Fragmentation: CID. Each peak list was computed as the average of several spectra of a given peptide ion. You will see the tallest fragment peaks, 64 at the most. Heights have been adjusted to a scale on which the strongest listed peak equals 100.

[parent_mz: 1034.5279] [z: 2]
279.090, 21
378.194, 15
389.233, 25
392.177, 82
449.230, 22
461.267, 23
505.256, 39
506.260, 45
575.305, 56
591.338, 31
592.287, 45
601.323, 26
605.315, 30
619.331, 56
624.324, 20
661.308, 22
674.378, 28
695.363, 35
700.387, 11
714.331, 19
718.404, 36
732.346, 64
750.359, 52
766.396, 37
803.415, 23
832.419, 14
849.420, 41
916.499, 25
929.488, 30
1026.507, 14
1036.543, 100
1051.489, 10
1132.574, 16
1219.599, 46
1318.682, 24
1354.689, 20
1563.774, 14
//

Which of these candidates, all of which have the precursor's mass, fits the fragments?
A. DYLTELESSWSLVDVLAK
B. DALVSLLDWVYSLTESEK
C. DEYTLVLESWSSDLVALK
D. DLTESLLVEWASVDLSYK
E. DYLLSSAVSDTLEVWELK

E fits best.

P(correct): 0.99
Annotation: b2 at 279.090, y3 at 389.233, b3 at 392.177, b4 at 505.256, y4 at 575.305, b5 at 592.287, b6-H2O at 661.308, y5 at 674.378, y12^2+ at 695.363, b7-H2O at 732.346, b7 at 750.359, y6 at 803.415, b8 at 849.420, y7 at 916.499, b10 at 1051.489, y9 at 1132.574, y10 at 1219.599, y11 at 1318.682, y14 at 1563.774